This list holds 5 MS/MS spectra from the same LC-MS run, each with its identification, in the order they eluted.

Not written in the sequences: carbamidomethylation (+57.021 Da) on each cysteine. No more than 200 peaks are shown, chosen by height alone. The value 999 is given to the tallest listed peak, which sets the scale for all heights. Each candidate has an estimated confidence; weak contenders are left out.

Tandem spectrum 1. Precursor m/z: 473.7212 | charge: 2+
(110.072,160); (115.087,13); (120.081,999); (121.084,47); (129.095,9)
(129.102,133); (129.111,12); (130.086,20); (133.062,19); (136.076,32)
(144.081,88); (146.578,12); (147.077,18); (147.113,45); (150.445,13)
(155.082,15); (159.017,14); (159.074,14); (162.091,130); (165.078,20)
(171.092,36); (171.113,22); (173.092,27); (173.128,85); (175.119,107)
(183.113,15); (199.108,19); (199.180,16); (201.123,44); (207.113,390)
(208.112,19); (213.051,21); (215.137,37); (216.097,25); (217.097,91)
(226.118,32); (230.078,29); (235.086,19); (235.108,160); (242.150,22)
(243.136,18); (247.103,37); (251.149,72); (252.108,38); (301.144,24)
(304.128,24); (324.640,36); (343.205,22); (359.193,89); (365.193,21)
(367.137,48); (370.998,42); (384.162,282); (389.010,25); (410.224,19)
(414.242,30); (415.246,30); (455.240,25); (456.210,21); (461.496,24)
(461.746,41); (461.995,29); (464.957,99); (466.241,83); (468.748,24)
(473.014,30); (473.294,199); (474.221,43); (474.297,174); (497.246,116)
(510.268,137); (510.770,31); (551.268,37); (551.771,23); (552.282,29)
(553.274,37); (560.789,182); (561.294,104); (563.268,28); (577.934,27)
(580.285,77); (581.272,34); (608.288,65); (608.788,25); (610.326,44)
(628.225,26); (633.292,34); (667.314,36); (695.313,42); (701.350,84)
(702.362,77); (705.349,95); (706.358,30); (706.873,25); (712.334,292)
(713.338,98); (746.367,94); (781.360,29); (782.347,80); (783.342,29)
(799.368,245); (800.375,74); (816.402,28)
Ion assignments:
ion	m/z
imm(F)	120.081
a2+	207.113
y6+	712.334
y3+	384.162
y7+	799.368
b2+	235.108
imm(H)	110.072
y4+	497.246
y6+ M+1	713.338
b2-H2O+	217.097
int SQIH	466.241
y7-NH3+	782.347
y7+ M+1	800.375
int IH	251.149
y3-NH3+	367.137
imm(F) M+1	121.084
y6-NH3+	695.313
int HN	252.108
y2+	247.103
y7-H2O+	781.360
y2-NH3+	230.078
int SQ	216.097
b3-H2O+	304.128
int QI	242.150
int IHN	365.193
y1+	133.062
Peptide call: FSSQIHNN
Probability: 0.99
Modified residues: none; Cleavages seen: 6 of 7

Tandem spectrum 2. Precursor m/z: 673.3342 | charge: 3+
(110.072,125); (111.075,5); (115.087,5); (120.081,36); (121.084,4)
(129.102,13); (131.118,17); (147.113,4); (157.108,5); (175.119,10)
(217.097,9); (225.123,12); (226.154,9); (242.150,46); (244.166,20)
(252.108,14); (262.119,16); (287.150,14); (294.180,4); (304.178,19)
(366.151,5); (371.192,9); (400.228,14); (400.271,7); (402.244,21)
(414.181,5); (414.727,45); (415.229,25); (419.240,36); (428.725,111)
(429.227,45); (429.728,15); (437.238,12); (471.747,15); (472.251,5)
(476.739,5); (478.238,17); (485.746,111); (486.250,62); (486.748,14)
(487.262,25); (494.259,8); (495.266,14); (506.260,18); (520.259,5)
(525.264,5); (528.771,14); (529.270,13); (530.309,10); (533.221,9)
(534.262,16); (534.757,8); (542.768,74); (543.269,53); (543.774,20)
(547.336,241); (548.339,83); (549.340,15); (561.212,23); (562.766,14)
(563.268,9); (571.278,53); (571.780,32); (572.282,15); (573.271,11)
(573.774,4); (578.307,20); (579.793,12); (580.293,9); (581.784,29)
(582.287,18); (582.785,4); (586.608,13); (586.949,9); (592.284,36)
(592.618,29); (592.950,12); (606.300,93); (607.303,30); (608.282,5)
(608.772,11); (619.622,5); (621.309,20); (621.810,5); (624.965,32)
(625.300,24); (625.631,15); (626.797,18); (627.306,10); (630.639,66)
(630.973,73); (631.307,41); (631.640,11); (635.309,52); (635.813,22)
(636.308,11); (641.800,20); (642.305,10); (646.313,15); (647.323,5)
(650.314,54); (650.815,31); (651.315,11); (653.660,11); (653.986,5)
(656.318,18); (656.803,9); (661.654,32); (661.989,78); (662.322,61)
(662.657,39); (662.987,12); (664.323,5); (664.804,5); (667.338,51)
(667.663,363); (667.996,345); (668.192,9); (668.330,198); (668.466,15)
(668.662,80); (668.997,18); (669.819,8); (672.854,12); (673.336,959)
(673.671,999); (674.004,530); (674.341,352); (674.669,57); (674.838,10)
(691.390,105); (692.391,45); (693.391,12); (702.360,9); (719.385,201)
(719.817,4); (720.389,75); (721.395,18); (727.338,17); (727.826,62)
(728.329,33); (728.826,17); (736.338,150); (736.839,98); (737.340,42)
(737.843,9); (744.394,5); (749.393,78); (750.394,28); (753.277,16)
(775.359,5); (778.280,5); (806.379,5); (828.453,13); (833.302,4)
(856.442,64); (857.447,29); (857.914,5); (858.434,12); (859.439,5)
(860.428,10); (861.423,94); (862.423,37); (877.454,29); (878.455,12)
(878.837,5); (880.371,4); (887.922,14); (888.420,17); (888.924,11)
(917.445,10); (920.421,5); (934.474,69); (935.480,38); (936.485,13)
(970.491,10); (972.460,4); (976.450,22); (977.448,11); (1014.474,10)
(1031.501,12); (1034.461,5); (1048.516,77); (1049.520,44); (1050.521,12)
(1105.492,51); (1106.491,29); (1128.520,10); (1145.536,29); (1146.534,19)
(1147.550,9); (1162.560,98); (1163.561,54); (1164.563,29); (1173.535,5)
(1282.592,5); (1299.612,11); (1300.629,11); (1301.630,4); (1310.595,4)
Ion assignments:
ion	m/z
p+++ M+1	673.671
p+++	673.336
p+++ M+2	674.004
p-NH3+++	667.663
p+++ M+3	674.341
p-NH3+++ M+1	667.996
y4+	547.336
b6+	719.385
p-NH3+++ M+2	668.330
b13++	736.338
imm(H)	110.072
b7++	428.725
b8++	485.746
a6+	691.390
y10+	1162.560
b13++ M+1	736.839
b5+	606.300
y4+ M+1	548.339
p-NH3+++ M+3	668.662
y6+	749.393
y9+	1048.516
b6+ M+1	720.389
b9++	542.768
y8+	934.474
b7+	856.442
b13-NH3++	727.826
b8++ M+1	486.250
y10+ M+1	1163.561
y11++	650.314
b10++	571.278
y14+++	543.269
b11++	635.309
p-H2O+++	667.338
int QI	242.150
a6+ M+1	692.391
b7++ M+1	429.227
y9+ M+1	1049.520
b13++ M+2	737.340
y8+ M+1	935.480
imm(F)	120.081
b13-NH3++ M+1	728.329
b10++ M+1	571.780
y11++ M+1	650.815
b5+ M+1	607.303
y7+	877.454
y10++	581.784
y10+ M+2	1164.563
y10-NH3+	1145.536
b7+ M+1	857.447
y6+ M+1	750.394
b11++ M+1	635.813
y2+	244.166
y11-NH3++	641.800
a5+	578.307
y10-NH3+ M+1	1146.534
b2+	304.178
b11-NH3++	626.797
b6+ M+2	721.395
y10++ M+1	582.287
b15++ M+1	888.420
b4+	478.238
b13-NH3++ M+2	728.826
b13-H2O++	727.338
y15+++	572.282
b7++ M+2	429.728
y4+ M+2	549.340
b2-NH3+	287.150
int HN	252.108
b10-NH3++	562.766
b8++ M+2	486.748
b15++	887.922
y8+ M+2	936.485
a7+	828.453
y1-H2O+	129.102
a6+ M+2	693.391
y7+ M+1	878.455
y9+ M+2	1050.521
y10-NH3++	573.271
y11++ M+2	651.315
b15++ M+2	888.924
y11+	1299.612
b8+	970.491
y11-NH3++ M+1	642.305
y4-NH3+	530.309
y8-NH3+	917.445
y7-NH3+	860.428
b6-NH3+	702.360
y2-H2O+	226.154
b13++ M+3	737.843
b10-NH3++ M+1	563.268
b12-H2O++	669.819
y3+	400.271
int HNN	366.151
b8-H2O++	476.739
y15++	857.914
imm(H) M+1	111.075
y11-NH3+	1282.592
y10++ M+2	582.785
imm(F) M+1	121.084
y10-NH3++ M+1	573.774
y1+	147.113
Peptide call: RFSSQIHNNGQSDFRPK
Probability: 0.99
Modified residues: none; Cleavages seen: 14 of 16

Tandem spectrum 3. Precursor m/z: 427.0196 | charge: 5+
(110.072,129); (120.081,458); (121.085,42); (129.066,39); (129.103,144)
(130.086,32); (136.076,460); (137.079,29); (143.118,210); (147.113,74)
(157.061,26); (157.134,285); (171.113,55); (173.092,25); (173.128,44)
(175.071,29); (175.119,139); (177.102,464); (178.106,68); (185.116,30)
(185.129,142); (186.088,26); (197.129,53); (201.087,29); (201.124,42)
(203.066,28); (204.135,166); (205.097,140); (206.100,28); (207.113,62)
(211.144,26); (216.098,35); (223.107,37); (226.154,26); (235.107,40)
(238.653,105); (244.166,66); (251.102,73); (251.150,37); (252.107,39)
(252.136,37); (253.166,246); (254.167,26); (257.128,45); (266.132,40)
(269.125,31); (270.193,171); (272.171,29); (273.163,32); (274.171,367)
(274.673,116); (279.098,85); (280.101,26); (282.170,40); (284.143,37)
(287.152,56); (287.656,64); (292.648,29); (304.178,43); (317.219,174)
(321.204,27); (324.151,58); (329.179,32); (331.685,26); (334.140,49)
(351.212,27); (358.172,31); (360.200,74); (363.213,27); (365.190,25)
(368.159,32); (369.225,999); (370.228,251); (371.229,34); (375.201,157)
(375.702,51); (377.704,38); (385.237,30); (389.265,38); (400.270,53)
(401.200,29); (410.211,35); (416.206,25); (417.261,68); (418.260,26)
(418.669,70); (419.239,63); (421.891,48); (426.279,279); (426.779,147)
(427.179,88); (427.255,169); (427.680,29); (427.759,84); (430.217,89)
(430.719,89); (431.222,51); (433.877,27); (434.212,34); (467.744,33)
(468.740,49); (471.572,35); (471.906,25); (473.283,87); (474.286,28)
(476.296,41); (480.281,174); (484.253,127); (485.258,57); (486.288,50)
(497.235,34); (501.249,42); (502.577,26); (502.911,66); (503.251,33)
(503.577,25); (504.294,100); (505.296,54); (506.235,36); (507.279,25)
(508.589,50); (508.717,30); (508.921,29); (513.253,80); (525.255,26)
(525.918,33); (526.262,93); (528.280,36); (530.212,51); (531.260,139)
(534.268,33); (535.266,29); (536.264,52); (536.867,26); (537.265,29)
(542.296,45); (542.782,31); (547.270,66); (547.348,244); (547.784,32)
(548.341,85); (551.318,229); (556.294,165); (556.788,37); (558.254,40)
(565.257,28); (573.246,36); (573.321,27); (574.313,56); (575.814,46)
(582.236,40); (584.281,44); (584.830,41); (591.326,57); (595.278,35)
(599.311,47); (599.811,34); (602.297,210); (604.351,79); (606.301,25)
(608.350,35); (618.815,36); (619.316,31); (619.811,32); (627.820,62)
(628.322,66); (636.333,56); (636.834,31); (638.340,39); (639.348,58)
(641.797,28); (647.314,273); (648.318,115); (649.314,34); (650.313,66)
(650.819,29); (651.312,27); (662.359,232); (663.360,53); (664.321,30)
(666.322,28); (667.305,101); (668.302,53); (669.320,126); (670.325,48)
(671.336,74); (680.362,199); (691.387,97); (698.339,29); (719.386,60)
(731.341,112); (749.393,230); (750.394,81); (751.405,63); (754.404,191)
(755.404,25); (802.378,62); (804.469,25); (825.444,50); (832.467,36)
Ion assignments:
ion	m/z
imm(F)	120.081
y4++	274.171
b2-NH3+	253.166
y5+	662.359
y6+	749.393
b2+	270.193
y6++	375.201
y1-H2O+	129.103
imm(H)	110.072
y4++ M+1	274.673
b4+	504.294
a6+	691.387
y7-NH3++	430.719
y6+ M+1	750.394
y1+	147.113
b6++	360.200
b3+	417.261
y2+	244.166
b11++ M+1	628.322
y11++	650.313
b5-NH3++	287.656
b11++	627.820
b6+	719.386
b5+	591.326
b4+ M+1	505.296
y3+	400.270
y5+ M+1	663.360
y7-NH3++ M+1	431.222
y6++ M+1	375.702
b4-H2O+	486.288
b10++	599.311
imm(F) M+1	121.085
a4+	476.296
a3+	389.265
int SDFR	506.235
b7+	832.467
b11-H2O++	618.815
y12+++	471.572
b10++ M+1	599.811
y11+++ M+1	434.212
y8++	467.744
y1-NH3+	130.086
b11-H2O++ M+1	619.316
y12-NH3++	698.339
y11++ M+1	650.819
y11-NH3++	641.797
y11+++	433.877
b5-H2O+	573.321
b2-NH3+ M+1	254.167
b3+ M+1	418.260
y5++	331.685
y2-H2O+	226.154
y12+++ M+1	471.906
a7+	804.469
Peptide call: LRFSSQIHNNGQSDFRPK
Probability: 0.99
Modified residues: none; Cleavages seen: 14 of 17

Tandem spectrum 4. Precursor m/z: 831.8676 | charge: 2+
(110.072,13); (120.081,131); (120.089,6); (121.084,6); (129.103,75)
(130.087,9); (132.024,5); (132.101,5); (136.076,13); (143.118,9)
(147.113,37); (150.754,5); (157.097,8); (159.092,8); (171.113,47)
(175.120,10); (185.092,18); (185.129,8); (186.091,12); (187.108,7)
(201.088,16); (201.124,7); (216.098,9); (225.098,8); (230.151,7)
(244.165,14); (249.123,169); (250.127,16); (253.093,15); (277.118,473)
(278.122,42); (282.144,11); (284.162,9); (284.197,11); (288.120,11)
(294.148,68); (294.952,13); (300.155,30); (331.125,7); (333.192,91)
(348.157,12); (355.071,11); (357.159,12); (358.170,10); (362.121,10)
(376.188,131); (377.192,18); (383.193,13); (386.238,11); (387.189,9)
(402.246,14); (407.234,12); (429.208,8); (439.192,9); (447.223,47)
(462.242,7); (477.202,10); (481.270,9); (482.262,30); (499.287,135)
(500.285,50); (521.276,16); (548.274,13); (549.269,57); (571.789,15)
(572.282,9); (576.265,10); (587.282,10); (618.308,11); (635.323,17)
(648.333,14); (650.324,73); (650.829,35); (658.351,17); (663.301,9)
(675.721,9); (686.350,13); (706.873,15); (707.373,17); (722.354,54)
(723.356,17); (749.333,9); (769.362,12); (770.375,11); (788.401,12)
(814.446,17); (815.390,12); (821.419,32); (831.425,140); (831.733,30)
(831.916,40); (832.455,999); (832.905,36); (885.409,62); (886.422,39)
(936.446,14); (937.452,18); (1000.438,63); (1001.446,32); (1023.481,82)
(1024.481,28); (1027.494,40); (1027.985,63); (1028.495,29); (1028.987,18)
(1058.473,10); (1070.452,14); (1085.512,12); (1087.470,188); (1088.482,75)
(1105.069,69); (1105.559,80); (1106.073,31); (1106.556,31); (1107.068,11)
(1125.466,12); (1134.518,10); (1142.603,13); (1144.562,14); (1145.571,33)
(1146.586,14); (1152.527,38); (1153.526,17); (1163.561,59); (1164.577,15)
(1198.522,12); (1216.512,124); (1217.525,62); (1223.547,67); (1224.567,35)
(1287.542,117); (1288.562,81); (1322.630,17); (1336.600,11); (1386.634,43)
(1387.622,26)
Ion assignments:
ion	m/z
b2+	277.118
y9+	1087.470
a2+	249.123
b3+	376.188
imm(F)	120.081
y10+	1216.512
y11+	1287.542
y9-CH4SO+	1023.481
y1-H2O+	129.103
y9+ M+1	1088.482
y2+	294.148
y11-CH4SO+	1223.547
y8+	1000.438
y7+	885.409
y10+ M+1	1217.525
y6+	722.354
int VA	171.113
b4+	447.223
y12+	1386.634
b2+ M+1	278.122
y1+	147.113
y8+ M+1	1001.446
y7-CH4SO+	821.419
int EVA	300.155
y9-CH4SO+ M+1	1024.481
b3+ M+1	377.192
y12-CH4SO+	1322.630
y6-CH4SO+	658.351
y6+ M+1	723.356
y5+	635.323
int AE	201.088
y4+	521.276
a2+ M+1	250.127
y9-NH3+	1070.452
y8-CH4SO+	936.446
a5+	548.274
imm(Y)	136.076
y10-H2O+	1198.522
y3+	407.234
int AES	288.120
int EVA-H2O	282.144
b3-H2O+	358.170
b5+	576.265
y1-NH3+	130.087
int VA-CO	143.118
y13-H2O++	749.333
int VAES	387.189
b6+	663.301
b4-H2O+	429.208
y2-CH4SO+	230.151
imm(F) M+1	121.084
Peptide call: FEVAESDYSNNIM[Oxidation]K
Probability: 0.99
Modified residues: oxidation on M13; Cleavages seen: 12 of 13

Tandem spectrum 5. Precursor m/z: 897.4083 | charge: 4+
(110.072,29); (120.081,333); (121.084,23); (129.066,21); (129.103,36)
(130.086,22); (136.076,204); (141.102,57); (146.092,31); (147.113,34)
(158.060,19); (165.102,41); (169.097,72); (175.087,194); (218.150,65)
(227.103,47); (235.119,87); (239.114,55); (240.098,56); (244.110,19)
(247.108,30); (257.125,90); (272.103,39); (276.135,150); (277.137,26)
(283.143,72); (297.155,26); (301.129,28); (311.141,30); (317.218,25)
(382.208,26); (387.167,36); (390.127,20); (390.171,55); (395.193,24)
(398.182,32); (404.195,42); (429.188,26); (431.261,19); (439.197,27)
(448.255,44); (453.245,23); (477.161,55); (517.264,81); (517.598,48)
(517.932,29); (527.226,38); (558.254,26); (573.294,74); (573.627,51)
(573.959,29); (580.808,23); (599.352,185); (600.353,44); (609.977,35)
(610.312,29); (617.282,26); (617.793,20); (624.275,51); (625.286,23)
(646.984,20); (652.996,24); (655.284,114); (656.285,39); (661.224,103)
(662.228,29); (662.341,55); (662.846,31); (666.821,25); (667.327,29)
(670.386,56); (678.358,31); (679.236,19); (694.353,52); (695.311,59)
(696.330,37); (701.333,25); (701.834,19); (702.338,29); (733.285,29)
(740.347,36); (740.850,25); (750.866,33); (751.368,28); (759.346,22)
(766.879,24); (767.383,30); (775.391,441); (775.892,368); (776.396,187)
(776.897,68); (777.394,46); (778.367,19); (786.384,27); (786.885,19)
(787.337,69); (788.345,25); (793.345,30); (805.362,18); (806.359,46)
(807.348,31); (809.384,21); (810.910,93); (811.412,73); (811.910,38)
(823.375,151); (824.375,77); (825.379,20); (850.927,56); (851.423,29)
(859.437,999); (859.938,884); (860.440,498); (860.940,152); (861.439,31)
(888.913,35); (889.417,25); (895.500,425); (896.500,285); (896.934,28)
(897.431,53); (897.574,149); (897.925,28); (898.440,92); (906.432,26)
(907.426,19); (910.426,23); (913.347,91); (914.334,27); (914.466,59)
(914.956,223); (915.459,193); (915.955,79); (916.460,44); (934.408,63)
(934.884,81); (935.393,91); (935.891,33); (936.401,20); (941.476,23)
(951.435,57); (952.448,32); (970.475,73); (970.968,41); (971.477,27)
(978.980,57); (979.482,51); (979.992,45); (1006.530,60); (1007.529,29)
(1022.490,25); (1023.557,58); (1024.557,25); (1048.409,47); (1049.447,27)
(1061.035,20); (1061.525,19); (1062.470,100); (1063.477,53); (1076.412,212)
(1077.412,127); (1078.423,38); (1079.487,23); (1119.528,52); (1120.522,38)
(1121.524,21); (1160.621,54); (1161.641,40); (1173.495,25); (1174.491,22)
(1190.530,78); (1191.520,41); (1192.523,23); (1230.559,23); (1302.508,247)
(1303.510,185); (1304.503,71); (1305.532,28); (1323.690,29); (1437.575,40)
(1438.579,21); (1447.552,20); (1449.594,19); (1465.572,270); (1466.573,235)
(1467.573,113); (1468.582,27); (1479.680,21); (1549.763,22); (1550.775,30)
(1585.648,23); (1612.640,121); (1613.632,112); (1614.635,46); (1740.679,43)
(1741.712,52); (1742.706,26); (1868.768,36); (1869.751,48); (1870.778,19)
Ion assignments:
ion	m/z
y16++	859.437
y16++ M+1	859.938
y16++ M+2	860.440
y14++	775.391
y9+	895.500
y14++ M+1	775.892
imm(F)	120.081
y9+ M+1	896.500
y17-NH3++	914.956
imm(Y)	136.076
y17-NH3++ M+1	915.459
y14++ M+2	776.396
y6+	599.352
y16++ M+3	860.940
int FQ	276.135
int PEYHQ	655.284
y15++	810.910
int QQ	257.125
int PH	235.119
y14+++	517.264
y17-NH3++ M+2	915.955
y16+++	573.294
y15++ M+1	811.412
int YF-CO	283.143
int PA	169.097
int PHYPEY	787.337
y14++ M+3	776.897
y2+	218.150
y10-NH3+	1006.530
int PAPEYH	695.311
y17-H2O++	914.466
y10+	1023.557
y18-NH3++	978.980
int PA-CO	141.102
y7+	670.386
y16-NH3++	850.927
y12++	662.341
b4-NH3+	477.161
y11+	1160.621
y16+++ M+1	573.627
y18-NH3++ M+1	979.482
int PHYPE	624.275
y14+++ M+1	517.598
int PE	227.103
y18-NH3++ M+2	979.992
y9++	448.255
y17-NH3++ M+3	916.460
y6+ M+1	600.353
int FQQ	404.195
int PEYHQ M+1	656.285
y15++ M+2	811.910
int HYPE	527.226
y1-H2O+	129.103
y1+	147.113
int PHY	398.182
y12++ M+1	662.846
y14+ M+1	1550.775
y14-NH3++ M+1	767.383
int YF	311.141
y10-NH3+ M+1	1007.529
y14+++ M+2	517.932
y16+++ M+2	573.959
y12+	1323.690
y16-NH3++ M+1	851.423
imm(H)	110.072
int HY	301.129
int YFQ	439.197
int QPA	297.155
int PAPEY	558.254
int PANV	382.208
int FQ M+1	277.137
int YHQ	429.188
y10+ M+1	1024.557
y3+	317.218
int PHYPEY M+1	788.345
int PAPE	395.193
y14-NH3++	766.879
imm(F) M+1	121.084
y11++	580.808
int PANVA	453.245
y1-NH3+	130.086
y14+	1549.763
b3-NH3+	390.127
y19++	1061.035
y4+	431.261
Peptide call: QYDSWPHYPEYFQQPAPEYHQPQAPANVAK
Probability: 0.90
Modified residues: none; Cleavages seen: 14 of 29

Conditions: The biological material was derived from Homo sapiens. The peptide ions were fragmented by HCD.